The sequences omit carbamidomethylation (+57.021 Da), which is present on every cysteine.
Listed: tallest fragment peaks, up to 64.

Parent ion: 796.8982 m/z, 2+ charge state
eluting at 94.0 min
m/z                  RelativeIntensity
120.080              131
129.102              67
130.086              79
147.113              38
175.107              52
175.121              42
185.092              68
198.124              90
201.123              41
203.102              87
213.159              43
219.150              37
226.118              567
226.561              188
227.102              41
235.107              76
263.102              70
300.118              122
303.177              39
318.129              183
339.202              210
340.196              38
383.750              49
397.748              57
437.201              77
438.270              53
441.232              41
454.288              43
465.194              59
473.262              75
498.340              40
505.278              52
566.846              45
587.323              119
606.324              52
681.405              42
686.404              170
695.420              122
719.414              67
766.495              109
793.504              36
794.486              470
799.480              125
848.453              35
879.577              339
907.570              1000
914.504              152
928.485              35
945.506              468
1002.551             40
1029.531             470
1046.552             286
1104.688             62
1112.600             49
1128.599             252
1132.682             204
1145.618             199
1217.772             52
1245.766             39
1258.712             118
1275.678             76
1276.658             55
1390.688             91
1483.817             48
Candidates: {"TTDFVDDIVNAVQR": "high"}
PTMs: none; Theoretical neutral mass: 1591.7842 Da; Share of listed intensity explained: 28%; Bonds covered: 10 of 13; Species: Fervidobacterium pennivorans; Measured neutral mass: 1591.782 Da; Residues the ladder does not order: N10-V12
Assigned peaks:
175.121  y1 +R
303.177  y2 +Q
587.323  y5 +NAV
686.404  y6 +V
799.480  y7 +I
914.504  y8 +D
1029.531  y9 +D
1128.599  y10 +V
1275.678  y11 +F
1390.688  y12 +D
203.102  b2 +TT
318.129  b3 +D
465.194  b4 +F
185.092  b2-H2O
300.118  b3-H2O
175.107  a2
437.201  a4
120.080  immonium F
Likely also present: IGTRAPVVLPQIVTPELTNMLK/3 at m/z 797.47, with y1 147.113, y4 505.278, y5 606.324, b7 695.420, y6 719.414, b8 794.486, y7 848.453, b9 907.570, y8 945.506, y9 1046.552, b11 1132.682, y10 1145.618, b12 1245.766, y11 1258.712, y13 1483.817

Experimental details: Sample origin: Fervidobacterium pennivorans DSM 9078. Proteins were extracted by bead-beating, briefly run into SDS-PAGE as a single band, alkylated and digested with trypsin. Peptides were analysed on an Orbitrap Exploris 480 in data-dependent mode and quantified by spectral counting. Conditions of this sample: strain: DSM 9078; genome: CP003260. The sample was digested using trypsin. Acquisition was done on Orbitrap Exploris 480.